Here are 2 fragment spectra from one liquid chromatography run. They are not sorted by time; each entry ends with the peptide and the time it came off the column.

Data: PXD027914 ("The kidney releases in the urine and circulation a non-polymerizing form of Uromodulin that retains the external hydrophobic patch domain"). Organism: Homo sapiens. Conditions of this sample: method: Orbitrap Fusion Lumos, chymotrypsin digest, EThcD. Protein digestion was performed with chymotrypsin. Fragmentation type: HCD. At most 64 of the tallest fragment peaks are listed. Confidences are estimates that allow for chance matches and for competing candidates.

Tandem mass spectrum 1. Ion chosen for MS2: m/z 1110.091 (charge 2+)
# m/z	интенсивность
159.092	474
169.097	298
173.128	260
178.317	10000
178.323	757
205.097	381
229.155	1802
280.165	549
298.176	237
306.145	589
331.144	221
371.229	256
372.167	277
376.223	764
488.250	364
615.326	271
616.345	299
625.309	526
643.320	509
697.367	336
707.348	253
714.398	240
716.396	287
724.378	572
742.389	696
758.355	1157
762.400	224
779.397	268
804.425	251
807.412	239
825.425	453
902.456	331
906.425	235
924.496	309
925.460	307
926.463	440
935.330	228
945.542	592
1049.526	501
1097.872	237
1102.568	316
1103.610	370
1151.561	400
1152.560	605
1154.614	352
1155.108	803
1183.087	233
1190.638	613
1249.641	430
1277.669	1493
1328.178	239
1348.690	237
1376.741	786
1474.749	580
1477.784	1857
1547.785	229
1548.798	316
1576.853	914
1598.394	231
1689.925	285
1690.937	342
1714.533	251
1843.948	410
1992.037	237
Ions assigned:
229.155,y2 +PL
376.223,y3 +F
716.396,y7
945.542,y9 +TK
1103.610,y11 +AS
1190.638,y12 +S
1277.669,y13 +S
1376.741,y14 +V
1477.784,y15 +T
1576.853,y16 +V
1689.925,y17 +L
372.167,b3 +WGQ
643.320,b6 +GTL
742.389,b7 +V
1843.948,b19
625.309,b6-H2O
724.378,b7-H2O
825.425,b8-H2O
615.326,a6
371.229,internal-GTLV
159.092,imm(W)
1690.937,y17 M+1
Peptide call: WGQGTLVTVSSASTKGPSVFPL, probability 0.99
Eluted at 118.5 min

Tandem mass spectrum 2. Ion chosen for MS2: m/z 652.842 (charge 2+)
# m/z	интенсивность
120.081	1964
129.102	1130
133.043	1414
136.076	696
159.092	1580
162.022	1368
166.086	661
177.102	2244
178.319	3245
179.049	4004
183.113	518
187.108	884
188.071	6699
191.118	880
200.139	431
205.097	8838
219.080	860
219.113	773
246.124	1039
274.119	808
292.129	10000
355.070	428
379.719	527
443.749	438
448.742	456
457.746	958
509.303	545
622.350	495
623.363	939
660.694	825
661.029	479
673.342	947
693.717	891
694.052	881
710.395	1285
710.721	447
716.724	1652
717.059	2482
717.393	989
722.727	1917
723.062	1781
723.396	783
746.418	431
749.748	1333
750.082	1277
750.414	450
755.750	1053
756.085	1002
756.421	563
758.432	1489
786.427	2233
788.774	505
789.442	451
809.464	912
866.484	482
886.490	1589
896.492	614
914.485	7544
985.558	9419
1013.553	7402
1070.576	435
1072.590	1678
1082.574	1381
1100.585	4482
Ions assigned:
205.097,b2 +GF
292.129,b3 +S
673.342,b6 +PRQ
786.427,b7 +I
914.485,b8 +Q
457.746,b8^2+
1013.553,b9 +V
1100.585,b10 +S
274.119,b3-H2O
448.742,b8-H2O^2+
1082.574,b10-H2O
177.102,a2
758.432,a7
886.490,a8
985.558,a9
1072.590,a10
187.108,internal-VS
623.363,internal-PRQIQ
120.081,imm(F)
159.092,imm(W)
Peptide call: GFSPRQIQVSW, probability 0.99
Eluted at 76.6 min